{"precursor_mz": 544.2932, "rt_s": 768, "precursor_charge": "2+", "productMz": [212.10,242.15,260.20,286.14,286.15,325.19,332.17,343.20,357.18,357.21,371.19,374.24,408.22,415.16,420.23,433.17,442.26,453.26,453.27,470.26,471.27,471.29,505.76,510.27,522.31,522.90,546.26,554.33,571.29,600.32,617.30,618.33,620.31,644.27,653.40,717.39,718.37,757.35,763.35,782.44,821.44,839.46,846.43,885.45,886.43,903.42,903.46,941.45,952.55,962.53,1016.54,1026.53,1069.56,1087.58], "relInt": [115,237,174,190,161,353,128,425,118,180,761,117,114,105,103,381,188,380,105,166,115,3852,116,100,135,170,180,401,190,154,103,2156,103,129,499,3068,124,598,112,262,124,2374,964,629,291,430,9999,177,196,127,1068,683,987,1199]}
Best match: AIGEVM(ox)PNLK
ID confidence: firm
Calculated monoisotopic mass: 1086.5743 Da
Precursor error: -2.3 ppm
Share of listed intensity explained: 83%
Bond coverage: 8 of 9
Source protein: Glyceraldehyde-3-phosphate dehydrogenase (Amuc_1417, B2UKW7)
Organism: Akkermansia muciniphila
Measured neutral mass: 1086.572 Da
Stretches of unproven order: L9-K10
Identified fragments:
- 242.15: b3
- 260.20: y2
- 286.14: int GEV
- 325.19: int PNL
- 343.20: a4
- 357.21: y3-NH3
- 371.19: b4
- 374.24: y3
- 433.17: int GEVM(ox)
- 442.26: a5
- 470.26: b5
- 471.29: y4
- 554.33: y5-CH4SO
- 617.30: b6
- 618.33: y5
- 653.40: y6-CH4SO
- 717.39: y6
- 782.44: y7-CH4SO
- 839.46: y8-CH4SO
- 846.43: y7
- 885.45: y8-H2O
- 886.43: y8-NH3
- 903.46: y8
- 1016.54: y9
- 1087.58: precursor

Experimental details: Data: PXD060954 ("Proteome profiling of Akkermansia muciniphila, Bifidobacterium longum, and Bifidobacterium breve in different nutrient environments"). Source species: Akkermansia muciniphila ATCC BAA-835. Experimental condition: strain: ATCC BAA-835; treatment: monoculture; medium: BHI base medium; material: cell pellet; time: 24 h. Proteins were proteolysed with trypsin. Instrument: timsTOF Pro.